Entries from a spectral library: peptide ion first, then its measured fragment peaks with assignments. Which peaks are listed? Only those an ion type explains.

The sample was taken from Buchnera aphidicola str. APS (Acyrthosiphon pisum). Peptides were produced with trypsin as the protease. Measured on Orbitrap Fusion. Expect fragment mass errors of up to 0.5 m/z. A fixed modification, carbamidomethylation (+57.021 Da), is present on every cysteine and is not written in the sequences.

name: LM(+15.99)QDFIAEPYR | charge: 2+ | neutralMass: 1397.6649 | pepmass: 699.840
mz  rel. int.  assignment
120.2  472  imm F
136.1  542  imm Y
157.1  359  y1-H2O
175.1  488  y1
261.1  514  b2
435.2  690  y3
635.3  395  y5
748.4  455  y6
895.5  550  y7
1010.6  613  y8
1138.6  1000  y9
Confidence: 0.99

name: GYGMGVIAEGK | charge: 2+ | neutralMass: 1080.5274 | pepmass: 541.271
mz  rel. int.  assignment
129.1  919  y1-H2O
136.1  1000  imm Y
147.1  369  y1
187.1  330  y2-NH3
193.1  740  a2
204.2  269  y2
221.2  204  b2
278.2  311  b3
333.2  240  y3
404.3  219  y4
517.4  276  y5
673.5  424  y7
861.5  425  y9
Confidence: 0.99